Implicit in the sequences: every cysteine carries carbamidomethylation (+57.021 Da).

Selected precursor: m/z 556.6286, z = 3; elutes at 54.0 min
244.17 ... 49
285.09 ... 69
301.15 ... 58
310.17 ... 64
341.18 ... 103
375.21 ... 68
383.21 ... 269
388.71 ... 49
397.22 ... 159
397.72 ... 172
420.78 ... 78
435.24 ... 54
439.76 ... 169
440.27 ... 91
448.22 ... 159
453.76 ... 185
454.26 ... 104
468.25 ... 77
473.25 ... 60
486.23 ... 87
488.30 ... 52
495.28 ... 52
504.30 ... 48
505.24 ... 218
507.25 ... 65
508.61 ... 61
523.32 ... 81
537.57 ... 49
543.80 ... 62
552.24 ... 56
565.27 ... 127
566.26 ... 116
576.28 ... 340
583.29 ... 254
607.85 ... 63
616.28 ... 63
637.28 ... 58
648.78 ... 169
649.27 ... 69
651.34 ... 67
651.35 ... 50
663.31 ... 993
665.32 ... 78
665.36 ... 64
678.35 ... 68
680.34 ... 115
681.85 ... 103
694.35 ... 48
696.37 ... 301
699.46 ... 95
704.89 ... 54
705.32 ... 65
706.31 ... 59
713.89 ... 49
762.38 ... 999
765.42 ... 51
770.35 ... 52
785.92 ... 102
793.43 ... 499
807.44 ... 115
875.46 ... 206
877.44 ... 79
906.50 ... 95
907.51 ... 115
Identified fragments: {"y3": 448.22, "y4": 505.24, "y5": 576.28, "y6": 663.31, "y7": 762.38, "y8": 875.46, "y14²⁺": 785.92, "b4": 468.25, "b5": 583.29, "b6": 680.34, "b7": 793.43, "b7²⁺": 397.22, "b8": 906.50, "b8²⁺": 453.76, "b5-H2O": 565.27, "b5-NH3": 566.26, "a4": 440.27, "a7": 765.42, "int(NQKD)": 486.23}
Candidates, best first:
1. PNQKDPLIVSAGWDK: 99%
Modifications: none
Calculated monoisotopic mass: 1666.8679 Da
Mass error: -2.3 ppm
Bond coverage: 10 of 14
Measured neutral mass: 1666.864 Da
Cleavage: one end was not made by the enzyme
Residues whose order the peaks leave open: N2-K4, W13-K15

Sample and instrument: The material is from Adineta vaga. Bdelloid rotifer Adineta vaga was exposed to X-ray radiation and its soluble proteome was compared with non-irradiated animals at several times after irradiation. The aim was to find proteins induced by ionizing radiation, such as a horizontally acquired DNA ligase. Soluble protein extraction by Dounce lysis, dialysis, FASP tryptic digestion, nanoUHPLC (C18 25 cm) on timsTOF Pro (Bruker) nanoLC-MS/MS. Sample conditions: material: whole animal soluble protein extract. Proteolysis was carried out with trypsin. Recorded on timsTOF Pro.